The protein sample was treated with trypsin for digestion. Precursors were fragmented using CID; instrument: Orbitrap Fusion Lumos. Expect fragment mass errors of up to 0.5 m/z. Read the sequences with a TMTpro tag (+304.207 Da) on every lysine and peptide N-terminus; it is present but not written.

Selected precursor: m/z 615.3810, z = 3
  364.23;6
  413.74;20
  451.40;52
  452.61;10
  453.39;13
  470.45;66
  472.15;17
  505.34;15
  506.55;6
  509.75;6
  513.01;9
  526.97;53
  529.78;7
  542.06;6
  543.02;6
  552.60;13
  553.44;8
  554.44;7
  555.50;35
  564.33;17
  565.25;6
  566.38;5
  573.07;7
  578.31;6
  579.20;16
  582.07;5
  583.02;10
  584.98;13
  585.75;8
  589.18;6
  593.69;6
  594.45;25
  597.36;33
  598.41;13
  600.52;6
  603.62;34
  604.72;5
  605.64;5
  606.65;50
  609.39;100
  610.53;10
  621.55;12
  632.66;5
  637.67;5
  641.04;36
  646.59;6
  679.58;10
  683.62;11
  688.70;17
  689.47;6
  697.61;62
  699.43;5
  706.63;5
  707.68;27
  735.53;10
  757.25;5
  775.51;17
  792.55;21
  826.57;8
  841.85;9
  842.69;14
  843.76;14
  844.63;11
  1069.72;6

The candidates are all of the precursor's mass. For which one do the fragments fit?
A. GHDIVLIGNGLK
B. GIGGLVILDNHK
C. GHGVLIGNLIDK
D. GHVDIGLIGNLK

A

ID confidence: 99%
Fragment matches: 609.39 = precursor-H2O+++ | 470.45 = b6++ | 697.61 = b11++ | 526.97 = b7++ | 451.40 = y1 | 641.04 = b10++ | 555.50 = b8++ | 603.62 = b9-H2O++ or y3-H2O | 792.55 = y5 | 413.74 = b5++ | 564.33 = y2 | 775.51 = y5-NH3 | 453.39 = y6++ | 621.55 = y3 | 735.53 = y4 | 826.57 = b5 | 364.23 = b4++ | 565.25 = y2 isotope